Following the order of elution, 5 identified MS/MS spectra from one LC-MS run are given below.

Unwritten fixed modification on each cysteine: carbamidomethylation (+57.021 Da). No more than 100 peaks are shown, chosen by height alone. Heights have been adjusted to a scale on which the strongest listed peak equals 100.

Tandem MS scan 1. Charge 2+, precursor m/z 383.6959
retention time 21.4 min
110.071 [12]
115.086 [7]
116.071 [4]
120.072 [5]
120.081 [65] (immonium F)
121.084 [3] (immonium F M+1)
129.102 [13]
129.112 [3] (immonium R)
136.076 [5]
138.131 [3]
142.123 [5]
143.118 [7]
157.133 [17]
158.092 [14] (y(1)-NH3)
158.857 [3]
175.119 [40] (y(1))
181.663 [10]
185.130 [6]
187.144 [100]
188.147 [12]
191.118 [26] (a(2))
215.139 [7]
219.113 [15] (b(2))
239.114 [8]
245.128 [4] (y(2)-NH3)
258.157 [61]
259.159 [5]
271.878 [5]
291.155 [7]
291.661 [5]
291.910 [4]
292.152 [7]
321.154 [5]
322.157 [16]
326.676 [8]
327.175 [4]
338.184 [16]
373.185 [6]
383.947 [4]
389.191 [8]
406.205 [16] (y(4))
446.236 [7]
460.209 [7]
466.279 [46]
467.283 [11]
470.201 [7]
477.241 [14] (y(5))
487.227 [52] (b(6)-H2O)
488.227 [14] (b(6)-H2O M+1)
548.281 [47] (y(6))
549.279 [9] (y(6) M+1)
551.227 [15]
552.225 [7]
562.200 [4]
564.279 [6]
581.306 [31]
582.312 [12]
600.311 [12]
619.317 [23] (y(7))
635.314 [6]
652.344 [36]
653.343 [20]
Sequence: FAAASGSR (very high, 99%)
Precursor error: +0.4 ppm
Source protein: Long-chain-fatty-acid--CoA ligase FadD13 (fadD12, O06831)
Precursor neutral mass: 765.377 Da
Residues whose order the peaks leave open: S5-S7

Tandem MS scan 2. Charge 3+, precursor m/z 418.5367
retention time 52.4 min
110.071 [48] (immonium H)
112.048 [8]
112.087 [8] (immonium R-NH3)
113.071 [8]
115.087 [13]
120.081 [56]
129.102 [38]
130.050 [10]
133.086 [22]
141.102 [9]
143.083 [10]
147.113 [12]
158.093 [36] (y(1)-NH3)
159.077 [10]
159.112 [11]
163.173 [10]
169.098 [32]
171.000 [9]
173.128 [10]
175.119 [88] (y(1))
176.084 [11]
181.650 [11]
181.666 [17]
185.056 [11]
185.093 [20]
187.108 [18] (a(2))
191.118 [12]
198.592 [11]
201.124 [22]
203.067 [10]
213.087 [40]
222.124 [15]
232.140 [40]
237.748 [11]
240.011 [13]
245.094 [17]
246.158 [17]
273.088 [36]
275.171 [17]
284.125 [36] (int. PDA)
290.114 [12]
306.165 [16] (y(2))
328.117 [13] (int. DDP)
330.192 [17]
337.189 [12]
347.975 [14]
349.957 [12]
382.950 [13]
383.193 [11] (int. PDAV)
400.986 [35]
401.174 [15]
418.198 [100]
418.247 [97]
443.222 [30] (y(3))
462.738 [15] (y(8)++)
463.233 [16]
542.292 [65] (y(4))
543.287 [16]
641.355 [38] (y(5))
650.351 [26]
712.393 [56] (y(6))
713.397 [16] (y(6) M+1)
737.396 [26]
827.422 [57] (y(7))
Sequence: VDDPDAVVHMR (very high, 99%)
Precursor error: +1.0 ppm
Source protein: pH-sensitive adenylate cyclase Rv1264 (Rv1264, P9WMU9)
Precursor neutral mass: 1252.588 Da
Residues whose order the peaks leave open: V1-D3

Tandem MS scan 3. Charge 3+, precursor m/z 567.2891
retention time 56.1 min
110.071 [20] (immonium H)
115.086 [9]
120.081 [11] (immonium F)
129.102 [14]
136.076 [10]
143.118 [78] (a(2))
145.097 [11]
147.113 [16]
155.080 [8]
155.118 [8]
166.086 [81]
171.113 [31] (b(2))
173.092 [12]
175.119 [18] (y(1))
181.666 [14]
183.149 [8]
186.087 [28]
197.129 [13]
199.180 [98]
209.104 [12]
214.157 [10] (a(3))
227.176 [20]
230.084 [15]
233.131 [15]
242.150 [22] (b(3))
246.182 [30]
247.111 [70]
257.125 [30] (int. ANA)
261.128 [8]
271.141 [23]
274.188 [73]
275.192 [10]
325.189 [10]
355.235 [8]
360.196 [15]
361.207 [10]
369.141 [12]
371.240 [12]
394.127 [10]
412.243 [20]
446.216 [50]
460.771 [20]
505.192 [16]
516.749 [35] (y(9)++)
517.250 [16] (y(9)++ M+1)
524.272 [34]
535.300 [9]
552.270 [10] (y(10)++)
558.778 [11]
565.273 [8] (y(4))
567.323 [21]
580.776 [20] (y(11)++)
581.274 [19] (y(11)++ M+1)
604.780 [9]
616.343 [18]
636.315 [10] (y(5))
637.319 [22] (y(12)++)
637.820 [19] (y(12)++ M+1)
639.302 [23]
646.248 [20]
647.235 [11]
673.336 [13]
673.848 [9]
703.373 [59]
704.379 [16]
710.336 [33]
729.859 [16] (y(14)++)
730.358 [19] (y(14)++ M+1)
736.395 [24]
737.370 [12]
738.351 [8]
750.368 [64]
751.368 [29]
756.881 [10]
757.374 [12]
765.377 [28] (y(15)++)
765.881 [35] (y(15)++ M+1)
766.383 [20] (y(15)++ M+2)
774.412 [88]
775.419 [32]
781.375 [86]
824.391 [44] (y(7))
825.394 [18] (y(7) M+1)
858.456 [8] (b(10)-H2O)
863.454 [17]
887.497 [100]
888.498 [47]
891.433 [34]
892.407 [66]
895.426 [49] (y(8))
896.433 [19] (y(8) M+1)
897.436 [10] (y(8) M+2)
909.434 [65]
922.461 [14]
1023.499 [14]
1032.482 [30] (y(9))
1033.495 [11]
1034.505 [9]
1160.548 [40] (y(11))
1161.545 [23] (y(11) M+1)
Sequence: AVANAIGAHASTAEFNR (very high, 99%)
Precursor error: +1.0 ppm
Source protein: Uncharacterized protein Rv2240c (Rv2240c, P9WLG7)
Precursor neutral mass: 1698.845 Da
Residues whose order the peaks leave open: A1-V2, N4-A5, S11-T12, E14-N16

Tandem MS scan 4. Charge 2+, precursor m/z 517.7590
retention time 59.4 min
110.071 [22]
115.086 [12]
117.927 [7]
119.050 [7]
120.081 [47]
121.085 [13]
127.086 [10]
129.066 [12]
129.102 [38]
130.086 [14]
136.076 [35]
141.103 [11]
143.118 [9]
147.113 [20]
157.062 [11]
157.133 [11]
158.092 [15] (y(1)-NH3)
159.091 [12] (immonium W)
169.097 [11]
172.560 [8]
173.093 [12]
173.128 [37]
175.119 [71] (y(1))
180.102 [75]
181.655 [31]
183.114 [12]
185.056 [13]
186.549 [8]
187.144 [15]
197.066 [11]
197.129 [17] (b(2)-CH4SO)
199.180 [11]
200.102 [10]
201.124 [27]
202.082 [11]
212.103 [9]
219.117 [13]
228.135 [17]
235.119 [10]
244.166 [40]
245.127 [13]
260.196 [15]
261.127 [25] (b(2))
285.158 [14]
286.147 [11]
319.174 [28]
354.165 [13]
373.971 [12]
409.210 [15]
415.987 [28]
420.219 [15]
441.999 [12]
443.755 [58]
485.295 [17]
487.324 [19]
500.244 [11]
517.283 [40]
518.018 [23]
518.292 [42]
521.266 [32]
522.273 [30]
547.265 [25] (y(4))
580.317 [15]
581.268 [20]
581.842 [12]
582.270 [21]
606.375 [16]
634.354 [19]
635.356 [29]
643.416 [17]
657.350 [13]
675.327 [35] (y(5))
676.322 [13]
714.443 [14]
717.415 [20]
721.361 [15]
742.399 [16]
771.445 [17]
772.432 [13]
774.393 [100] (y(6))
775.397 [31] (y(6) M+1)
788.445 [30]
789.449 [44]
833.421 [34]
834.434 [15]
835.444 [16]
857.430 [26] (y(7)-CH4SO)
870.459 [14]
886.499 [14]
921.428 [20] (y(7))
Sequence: IM[Oxidation]VQAWDR (very high, 99%)
Precursor error: +1.9 ppm
Source protein: Enoyl-CoA hydratase EchA19 (echA19, O53561)
Precursor neutral mass: 1033.503 Da
Residues whose order the peaks leave open: A5-D7

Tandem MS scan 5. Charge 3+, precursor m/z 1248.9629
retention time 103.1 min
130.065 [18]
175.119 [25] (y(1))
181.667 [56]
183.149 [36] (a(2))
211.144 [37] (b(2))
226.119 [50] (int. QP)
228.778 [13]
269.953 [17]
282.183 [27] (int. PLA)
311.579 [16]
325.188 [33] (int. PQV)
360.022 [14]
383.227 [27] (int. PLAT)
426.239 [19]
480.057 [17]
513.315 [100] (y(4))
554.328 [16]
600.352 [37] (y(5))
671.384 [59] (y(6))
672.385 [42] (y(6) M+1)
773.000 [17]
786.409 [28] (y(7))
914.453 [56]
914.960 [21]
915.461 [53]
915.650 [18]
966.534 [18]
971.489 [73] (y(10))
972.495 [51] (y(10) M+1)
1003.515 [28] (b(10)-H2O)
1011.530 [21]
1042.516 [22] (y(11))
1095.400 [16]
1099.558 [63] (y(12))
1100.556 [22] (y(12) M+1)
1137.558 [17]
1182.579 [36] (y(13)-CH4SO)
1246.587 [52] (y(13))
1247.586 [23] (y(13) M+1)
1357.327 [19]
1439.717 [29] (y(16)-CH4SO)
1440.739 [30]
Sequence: LPSFSLTSTSITDGQPLATPQVSGIM[Oxidation]GAGGADASPQLR (high, 90%)
Precursor error: -0.2 ppm
Source protein: UPF0098 protein Rv2140c (Rv2140c, P9WFN1)
Precursor neutral mass: 3743.867 Da
Residues whose order the peaks leave open: L1-P2, S3-I25, G29-A31, P35-L37

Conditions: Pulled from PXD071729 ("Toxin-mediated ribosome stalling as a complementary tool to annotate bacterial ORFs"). The sample material stems from Mycobacterium tuberculosis H37Rv. Protease used: trypsin. Instrument = Orbitrap Eclipse.